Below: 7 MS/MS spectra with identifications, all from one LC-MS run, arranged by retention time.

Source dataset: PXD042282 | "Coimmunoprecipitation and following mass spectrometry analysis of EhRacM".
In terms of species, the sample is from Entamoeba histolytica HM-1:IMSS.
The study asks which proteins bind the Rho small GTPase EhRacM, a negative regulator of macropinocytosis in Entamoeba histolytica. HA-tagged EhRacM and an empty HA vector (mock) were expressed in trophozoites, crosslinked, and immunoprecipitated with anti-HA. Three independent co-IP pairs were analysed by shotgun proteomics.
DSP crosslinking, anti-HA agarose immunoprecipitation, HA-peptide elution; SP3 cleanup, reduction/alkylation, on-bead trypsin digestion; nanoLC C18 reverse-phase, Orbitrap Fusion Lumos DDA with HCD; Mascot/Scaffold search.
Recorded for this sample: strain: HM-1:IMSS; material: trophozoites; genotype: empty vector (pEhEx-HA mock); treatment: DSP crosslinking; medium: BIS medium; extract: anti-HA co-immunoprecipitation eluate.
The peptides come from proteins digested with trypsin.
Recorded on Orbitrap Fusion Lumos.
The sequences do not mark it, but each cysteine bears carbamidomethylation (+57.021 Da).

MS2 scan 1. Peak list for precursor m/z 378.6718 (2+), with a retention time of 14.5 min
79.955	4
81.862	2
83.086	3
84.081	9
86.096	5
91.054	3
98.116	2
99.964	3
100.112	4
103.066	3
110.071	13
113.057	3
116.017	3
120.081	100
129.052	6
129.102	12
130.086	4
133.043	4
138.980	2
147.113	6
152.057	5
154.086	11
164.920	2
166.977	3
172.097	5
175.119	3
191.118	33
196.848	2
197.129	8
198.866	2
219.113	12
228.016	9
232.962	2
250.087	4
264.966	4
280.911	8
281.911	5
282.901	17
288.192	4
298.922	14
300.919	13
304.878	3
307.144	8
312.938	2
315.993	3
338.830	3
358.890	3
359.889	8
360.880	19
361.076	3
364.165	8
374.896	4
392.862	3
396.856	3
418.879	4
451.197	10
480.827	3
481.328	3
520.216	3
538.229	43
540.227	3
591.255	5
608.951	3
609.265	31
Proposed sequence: FASSGCK
Conf.: confident, 99%
Source protein: pyruvate dehydrogenase (NADP(+)) (EHI_051060, C4LTX6) | Residues: 1007-1013
Peak labels:
79.955	4	?
81.862	2	?
83.086	3	?
84.081	9	K-NH3 immonium
86.096	5	?
91.054	3	?
98.116	2	?
99.964	3	?
100.112	4	?
103.066	3	?
110.071	13	?
113.057	3	?
116.017	3	?
120.081	100	F immonium
129.052	6	?
129.102	12	y1-H2O
130.086	4	y1-NH3
133.043	4	C(cam) immonium
138.980	2	?
147.113	6	y1
152.057	5	?
154.086	11	?
164.920	2	?
166.977	3	?
172.097	5	?
175.119	3	?
191.118	33	a2
196.848	2	?
197.129	8	?
198.866	2	?
219.113	12	b2
228.016	9	?
232.962	2	?
250.087	4	?
264.966	4	?
280.911	8	?
281.911	5	?
282.901	17	?
288.192	4	?
298.922	14	?
300.919	13	?
304.878	3	?
307.144	8	y2
312.938	2	?
315.993	3	?
338.830	3	?
358.890	3	?
359.889	8	?
360.880	19	?
361.076	3	?
364.165	8	y3
374.896	4	?
392.862	3	?
396.856	3	?
418.879	4	?
451.197	10	y4
480.827	3	?
481.328	3	?
520.216	3	y5-H2O
538.229	43	y5
540.227	3	?
591.255	5	y6-H2O
608.951	3	?
609.265	31	y6

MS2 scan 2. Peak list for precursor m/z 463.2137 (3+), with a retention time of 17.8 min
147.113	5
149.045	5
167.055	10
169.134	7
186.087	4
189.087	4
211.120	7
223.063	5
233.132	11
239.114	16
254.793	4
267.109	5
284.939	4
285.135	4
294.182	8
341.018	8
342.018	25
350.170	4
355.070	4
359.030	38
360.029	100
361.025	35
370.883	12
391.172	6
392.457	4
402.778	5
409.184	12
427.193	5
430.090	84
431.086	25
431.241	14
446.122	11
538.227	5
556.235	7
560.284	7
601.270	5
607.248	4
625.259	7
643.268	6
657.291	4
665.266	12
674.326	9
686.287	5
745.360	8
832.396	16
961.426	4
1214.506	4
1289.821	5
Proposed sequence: HTSTESANEHFK
Conf.: confident, 99%
Source protein: Ras guanine nucleotide exchange factor, putative (EHI_143100, C4MAJ3) | Residues: 291-302
Peak labels:
147.113	5	y1
149.045	5	?
167.055	10	?
169.134	7	?
186.087	4	?
189.087	4	?
211.120	7	a2
223.063	5	?
233.132	11	?
239.114	16	b2
254.793	4	?
267.109	5	?
284.939	4	?
285.135	4	?
294.182	8	y2
341.018	8	?
342.018	25	?
350.170	4	?
355.070	4	?
359.030	38	?
360.029	100	?
361.025	35	?
370.883	12	?
391.172	6	?
392.457	4	?
402.778	5	?
409.184	12	b4-H2O
427.193	5	b4
430.090	84	?
431.086	25	?
431.241	14	y3
446.122	11	?
538.227	5	b5-H2O
556.235	7	b5
560.284	7	y4
601.270	5	?
607.248	4	?
625.259	7	b6-H2O
643.268	6	b6
657.291	4	?
665.266	12	?
674.326	9	y5
686.287	5	?
745.360	8	y6
832.396	16	y7
961.426	4	?
1214.506	4	?
1289.821	5	?

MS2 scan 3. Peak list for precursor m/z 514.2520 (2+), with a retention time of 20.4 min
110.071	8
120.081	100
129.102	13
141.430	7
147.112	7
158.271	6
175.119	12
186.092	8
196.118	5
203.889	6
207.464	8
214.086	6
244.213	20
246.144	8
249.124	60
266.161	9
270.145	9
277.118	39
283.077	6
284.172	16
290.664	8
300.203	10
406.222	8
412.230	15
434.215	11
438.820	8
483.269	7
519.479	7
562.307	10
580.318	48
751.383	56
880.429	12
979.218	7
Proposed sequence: FEGNPAGAHK
Conf.: confident, 99%
Source protein: NADP-dependent alcohol dehydrogenase 3 (ADH3, Q24857) | Residues: 360-369
Peak labels:
110.071	8	H immonium
120.081	100	F immonium
129.102	13	y1-H2O
141.430	7	?
147.112	7	y1
158.271	6	?
175.119	12	?
186.092	8	?
196.118	5	?
203.889	6	?
207.464	8	?
214.086	6	?
244.213	20	?
246.144	8	?
249.124	60	a2
266.161	9	y2-H2O
270.145	9	?
277.118	39	b2
283.077	6	?
284.172	16	y2
290.664	8	y6++
300.203	10	?
406.222	8	?
412.230	15	y4
434.215	11	int(PAGAH)
438.820	8	?
483.269	7	y5
519.479	7	?
562.307	10	?
580.318	48	y6
751.383	56	y8
880.429	12	y9
979.218	7	?

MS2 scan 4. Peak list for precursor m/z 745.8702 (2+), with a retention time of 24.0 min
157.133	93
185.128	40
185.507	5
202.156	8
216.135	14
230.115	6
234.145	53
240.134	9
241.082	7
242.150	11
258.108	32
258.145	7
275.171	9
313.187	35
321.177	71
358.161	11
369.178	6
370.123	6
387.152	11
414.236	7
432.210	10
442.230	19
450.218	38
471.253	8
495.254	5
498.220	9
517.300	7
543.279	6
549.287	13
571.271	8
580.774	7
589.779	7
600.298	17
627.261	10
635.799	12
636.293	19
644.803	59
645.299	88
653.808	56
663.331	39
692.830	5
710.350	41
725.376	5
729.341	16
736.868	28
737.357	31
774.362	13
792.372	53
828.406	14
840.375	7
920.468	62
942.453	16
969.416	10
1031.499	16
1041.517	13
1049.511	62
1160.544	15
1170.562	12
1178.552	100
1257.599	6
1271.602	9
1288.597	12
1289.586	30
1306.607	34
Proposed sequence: ALQEEKENVESSK
Conf.: confident, 99%
Source protein: Myosin heavy chain (EHI_110180, C4LU72) | Residues: 1255-1267
Peak labels:
157.133	93	a2
185.128	40	b2
185.507	5	?
202.156	8	?
216.135	14	y2-H2O
230.115	6	int(QE-CO)
234.145	53	y2
240.134	9	int(EK-H2O)
241.082	7	?
242.150	11	int(LQ)
258.108	32	int(QE)
258.145	7	int(EK)
275.171	9	?
313.187	35	b3
321.177	71	y3
358.161	11	?
369.178	6	?
370.123	6	?
387.152	11	int(QEE)
414.236	7	a4
432.210	10	y4-H2O
442.230	19	b4
450.218	38	y4
471.253	8	int(KENV)
495.254	5	?
498.220	9	?
517.300	7	?
543.279	6	a5
549.287	13	y5
571.271	8	b5
580.774	7	y10-H2O++
589.779	7	y10++
600.298	17	?
627.261	10	?
635.799	12	?
636.293	19	?
644.803	59	y11-H2O++
645.299	88	y11-NH3++
653.808	56	y11++
663.331	39	y6
692.830	5	?
710.350	41	y12++
725.376	5	?
729.341	16	?
736.868	28	prec-H2O++
737.357	31	prec-NH3++
774.362	13	y7-H2O
792.372	53	y7
828.406	14	b7
840.375	7	?
920.468	62	y8
942.453	16	b8
969.416	10	?
1031.499	16	y9-H2O
1041.517	13	b9
1049.511	62	y9
1160.544	15	y10-H2O
1170.562	12	b10
1178.552	100	y10
1257.599	6	b11
1271.602	9	?
1288.597	12	y11-H2O
1289.586	30	y11-NH3
1306.607	34	y11

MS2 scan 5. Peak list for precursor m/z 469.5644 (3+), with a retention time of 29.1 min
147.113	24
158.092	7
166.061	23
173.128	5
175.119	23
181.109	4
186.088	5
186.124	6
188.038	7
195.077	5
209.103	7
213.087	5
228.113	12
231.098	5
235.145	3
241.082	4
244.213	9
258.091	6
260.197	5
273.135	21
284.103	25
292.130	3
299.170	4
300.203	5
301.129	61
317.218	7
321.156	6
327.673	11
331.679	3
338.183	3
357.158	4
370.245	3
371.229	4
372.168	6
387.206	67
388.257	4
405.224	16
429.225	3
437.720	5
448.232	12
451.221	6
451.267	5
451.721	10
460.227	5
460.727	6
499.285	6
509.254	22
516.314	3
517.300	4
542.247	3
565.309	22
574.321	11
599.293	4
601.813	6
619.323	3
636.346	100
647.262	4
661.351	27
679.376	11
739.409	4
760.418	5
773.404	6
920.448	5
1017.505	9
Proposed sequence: GM[Oxidation]GKPCVSGAEGIK
Conf.: fairly confident, 90%
Other contenders: GM[Oxidation]GKPCVSGEAGIK (doubtful, 5%)
The order of two neighbouring residues is in doubt.
Source protein: Pyruvate, phosphate dikinase (PPDK, P37213) | Residues: 461-474
Peak labels, assuming the first:
147.113	24	y1
158.092	7	?
166.061	23	?
173.128	5	?
175.119	23	?
181.109	4	?
186.088	5	?
186.124	6	?
188.038	7	?
195.077	5	?
209.103	7	?
213.087	5	?
228.113	12	?
231.098	5	?
235.145	3	?
241.082	4	?
244.213	9	?
258.091	6	?
260.197	5	y2
273.135	21	?
284.103	25	?
292.130	3	?
299.170	4	?
300.203	5	?
301.129	61	?
317.218	7	y3
321.156	6	?
327.673	11	?
331.679	3	?
338.183	3	?
357.158	4	int(PCV)
370.245	3	?
371.229	4	?
372.168	6	b4-H2O
387.206	67	?
388.257	4	?
405.224	16	?
429.225	3	?
437.720	5	?
448.232	12	prec-CH4SO+++
451.221	6	?
451.267	5	?
451.721	10	y9-H2O++
460.227	5	?
460.727	6	y9++
499.285	6	y5-H2O
509.254	22	y10++
516.314	3	?
517.300	4	y5
542.247	3	?
565.309	22	?
574.321	11	y6
599.293	4	?
601.813	6	y12++
619.323	3	?
636.346	100	?
647.262	4	b6
661.351	27	y7
679.376	11	?
739.409	4	?
760.418	5	y8
773.404	6	?
920.448	5	y9
1017.505	9	y10
Another precursor seems to contribute: YHANLYR (2+, m/z 468.74): y1 175.119, b2 301.129, y2 338.183, y3 451.267, y4 565.309, b5 599.293, y5 636.346, y6 773.404

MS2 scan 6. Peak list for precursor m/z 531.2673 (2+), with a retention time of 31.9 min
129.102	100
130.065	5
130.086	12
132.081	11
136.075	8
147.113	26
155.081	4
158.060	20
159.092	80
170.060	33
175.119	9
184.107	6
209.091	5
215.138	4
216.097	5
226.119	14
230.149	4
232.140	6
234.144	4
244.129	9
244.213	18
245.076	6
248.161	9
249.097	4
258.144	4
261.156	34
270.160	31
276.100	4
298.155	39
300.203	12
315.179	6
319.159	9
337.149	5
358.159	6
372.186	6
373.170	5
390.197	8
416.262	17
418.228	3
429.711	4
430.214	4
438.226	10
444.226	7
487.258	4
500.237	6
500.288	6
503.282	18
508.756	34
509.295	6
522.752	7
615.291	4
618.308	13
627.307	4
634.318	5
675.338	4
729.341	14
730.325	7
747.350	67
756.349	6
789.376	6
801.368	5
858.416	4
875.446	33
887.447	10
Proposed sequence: WKEDLENK
Conf.: confident, 99%
Source protein: Ras-related protein Rab (EHI_177520, A0A8U0WPU0) | Residues: 103-110
Peak labels:
129.102	100	y1-H2O
130.065	5	?
130.086	12	y1-NH3
132.081	11	?
136.075	8	?
147.113	26	y1
155.081	4	?
158.060	20	?
159.092	80	W immonium
170.060	33	?
175.119	9	?
184.107	6	?
209.091	5	?
215.138	4	?
216.097	5	?
226.119	14	?
230.149	4	int(KE-CO)
232.140	6	?
234.144	4	?
244.129	9	y2-NH3
244.213	18	?
245.076	6	int(ED)
248.161	9	?
249.097	4	?
258.144	4	int(KE)
261.156	34	y2
270.160	31	?
276.100	4	?
298.155	39	b2-NH3
300.203	12	?
315.179	6	b2
319.159	9	?
337.149	5	?
358.159	6	int(EDL)
372.186	6	y3-H2O
373.170	5	y3-NH3
390.197	8	y3
416.262	17	?
418.228	3	?
429.711	4	y7-NH3++
430.214	4	y7-NH3++ isotope
438.226	10	y7++
444.226	7	b3
487.258	4	?
500.237	6	?
500.288	6	?
503.282	18	y4
508.756	34	?
509.295	6	?
522.752	7	prec-NH3++
615.291	4	?
618.308	13	y5
627.307	4	?
634.318	5	?
675.338	4	?
729.341	14	y6-H2O
730.325	7	y6-NH3
747.350	67	y6
756.349	6	?
789.376	6	?
801.368	5	?
858.416	4	y7-NH3
875.446	33	y7
887.447	10	?

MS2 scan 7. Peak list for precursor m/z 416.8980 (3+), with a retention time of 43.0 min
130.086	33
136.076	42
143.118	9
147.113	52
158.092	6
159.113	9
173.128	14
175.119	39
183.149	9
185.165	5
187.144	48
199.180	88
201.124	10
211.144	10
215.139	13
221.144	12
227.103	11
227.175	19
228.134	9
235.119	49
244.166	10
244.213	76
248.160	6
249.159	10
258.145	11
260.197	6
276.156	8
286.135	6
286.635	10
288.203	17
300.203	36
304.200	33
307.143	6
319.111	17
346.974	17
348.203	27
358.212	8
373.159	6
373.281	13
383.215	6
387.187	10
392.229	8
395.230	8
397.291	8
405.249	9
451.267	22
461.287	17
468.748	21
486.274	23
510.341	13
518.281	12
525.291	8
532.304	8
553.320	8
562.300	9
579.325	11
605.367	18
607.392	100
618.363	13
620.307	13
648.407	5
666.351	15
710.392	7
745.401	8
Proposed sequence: KM[Oxidation]PLPSQYLR
Conf.: confident, 99%
Source protein: PPi-type phosphoenolpyruvate carboxykinase 1 (PEPCK1, C4LY96) | Residues: 612-621
Peak labels:
130.086	33	?
136.076	42	Y immonium
143.118	9	?
147.113	52	?
158.092	6	y1-NH3
159.113	9	?
173.128	14	?
175.119	39	y1
183.149	9	?
185.165	5	?
187.144	48	?
199.180	88	?
201.124	10	?
211.144	10	?
215.139	13	?
221.144	12	?
227.103	11	?
227.175	19	?
228.134	9	?
235.119	49	?
244.166	10	?
244.213	76	?
248.160	6	?
249.159	10	?
258.145	11	?
260.197	6	?
276.156	8	?
286.135	6	?
286.635	10	?
288.203	17	y2
300.203	36	?
304.200	33	?
307.143	6	?
319.111	17	?
346.974	17	?
348.203	27	?
358.212	8	?
373.159	6	?
373.281	13	?
383.215	6	?
387.187	10	?
392.229	8	?
395.230	8	?
397.291	8	?
405.249	9	?
451.267	22	y3
461.287	17	?
468.748	21	?
486.274	23	b4
510.341	13	?
518.281	12	?
525.291	8	?
532.304	8	?
553.320	8	?
562.300	9	y4-NH3
579.325	11	y4
605.367	18	?
607.392	100	?
618.363	13	?
620.307	13	?
648.407	5	?
666.351	15	y5
710.392	7	?
745.401	8	y6-H2O